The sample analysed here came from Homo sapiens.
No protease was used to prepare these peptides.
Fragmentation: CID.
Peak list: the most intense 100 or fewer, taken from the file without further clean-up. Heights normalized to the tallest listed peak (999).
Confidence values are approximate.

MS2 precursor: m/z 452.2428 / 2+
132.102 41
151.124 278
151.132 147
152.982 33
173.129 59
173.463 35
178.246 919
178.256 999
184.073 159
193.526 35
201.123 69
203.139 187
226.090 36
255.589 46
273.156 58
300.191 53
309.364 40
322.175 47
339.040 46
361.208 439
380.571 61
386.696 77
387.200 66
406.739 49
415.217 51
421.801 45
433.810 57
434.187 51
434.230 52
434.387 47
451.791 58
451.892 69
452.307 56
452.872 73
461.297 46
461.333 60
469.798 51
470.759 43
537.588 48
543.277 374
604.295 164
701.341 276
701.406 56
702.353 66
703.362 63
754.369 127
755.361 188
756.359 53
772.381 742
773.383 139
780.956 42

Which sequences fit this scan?
SLVDQSAAL
Match probability: 99%

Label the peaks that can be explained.
m/z 132.102: y1
m/z 173.129: a2
m/z 201.123: b2
m/z 203.139: y2
m/z 300.191: b3
m/z 361.208: y4
m/z 415.217: b4
m/z 543.277: b5
m/z 604.295: y6
m/z 701.341: b7
m/z 754.369: b8-H2O
m/z 755.361: b8-NH3
m/z 756.359: b8-NH3+i
m/z 772.381: b8
m/z 773.383: b8+i

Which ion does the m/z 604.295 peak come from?
m/z 604.295 is assigned as y6, that is, the last 6 residues (DQSAAL), charge 1+.

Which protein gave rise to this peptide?
Suppressor of IKBKE 1 (SIKE1, Q9BRV8), residues 28 to 36.

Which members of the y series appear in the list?
y1, y2, y4 and y6.